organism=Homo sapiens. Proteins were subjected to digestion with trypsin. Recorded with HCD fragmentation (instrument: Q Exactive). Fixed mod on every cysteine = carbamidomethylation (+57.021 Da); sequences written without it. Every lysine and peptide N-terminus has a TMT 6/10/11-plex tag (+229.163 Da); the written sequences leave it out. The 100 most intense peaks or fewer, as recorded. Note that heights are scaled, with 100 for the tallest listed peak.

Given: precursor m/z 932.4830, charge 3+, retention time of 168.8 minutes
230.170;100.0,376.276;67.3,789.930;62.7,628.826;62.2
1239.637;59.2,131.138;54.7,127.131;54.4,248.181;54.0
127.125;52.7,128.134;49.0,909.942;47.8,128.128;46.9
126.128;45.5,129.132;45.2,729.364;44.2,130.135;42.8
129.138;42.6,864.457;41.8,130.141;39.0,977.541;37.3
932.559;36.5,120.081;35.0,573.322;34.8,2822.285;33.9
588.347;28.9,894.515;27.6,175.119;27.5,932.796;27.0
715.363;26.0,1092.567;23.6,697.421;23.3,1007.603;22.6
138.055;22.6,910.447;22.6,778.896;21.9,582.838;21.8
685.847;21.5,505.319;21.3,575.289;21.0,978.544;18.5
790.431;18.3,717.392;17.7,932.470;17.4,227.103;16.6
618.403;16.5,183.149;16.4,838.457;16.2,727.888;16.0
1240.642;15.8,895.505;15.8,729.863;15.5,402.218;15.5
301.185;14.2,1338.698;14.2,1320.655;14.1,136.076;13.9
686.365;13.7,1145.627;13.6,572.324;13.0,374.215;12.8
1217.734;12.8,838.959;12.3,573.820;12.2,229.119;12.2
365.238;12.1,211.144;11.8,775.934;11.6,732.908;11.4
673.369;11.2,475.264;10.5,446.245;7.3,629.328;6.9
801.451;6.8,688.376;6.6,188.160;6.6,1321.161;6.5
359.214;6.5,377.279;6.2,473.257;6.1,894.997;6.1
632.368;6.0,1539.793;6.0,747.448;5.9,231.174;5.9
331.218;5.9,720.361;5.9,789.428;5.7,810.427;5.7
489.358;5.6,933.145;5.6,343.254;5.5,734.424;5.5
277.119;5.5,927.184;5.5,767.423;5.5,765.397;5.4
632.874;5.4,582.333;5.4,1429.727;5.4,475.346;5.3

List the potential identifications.
TNRIPESGGDNSVFDIFELTGAAR
Match confidence: high

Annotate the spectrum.
y1	175.119
y4	374.215
y5	475.264
y6	588.347
y7	717.392
y8	864.457
y9	977.541
y10	1092.567
y11	1239.637
y12	1338.698
y14	1539.793
b1	331.218
b3^2	301.185
b10^2	628.826
b11^2	685.847
b12^2	729.364
b13^2	778.896
b15^2	909.942
b4-17	697.421
b12-18^2	720.361
imm F	120.081
tag ion	230.170
tag reporter	126.128
tag reporter	127.125
tag reporter	127.131
tag reporter	128.128
tag reporter	128.134
tag reporter	129.132
tag reporter	129.138
tag reporter	130.135
tag reporter	130.141
tag reporter	131.138
tag ion 13C	231.174
b10^2 13C	629.328
b12^2 13C	729.863
b15^2 13C	910.447
y9 13C	978.544
y11 13C	1240.642

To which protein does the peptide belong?
Thrombospondin-1 (THBS1, P07996), residues 18 to 41.

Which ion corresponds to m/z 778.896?
The identity of the m/z 778.896 peak is b13^2: the first 13 residues (TNRIPESGGDNSV), charge 2+.

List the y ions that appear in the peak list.
y1, y4, y5, y6, y7, y8, y9, y10, y11, y12 and y14.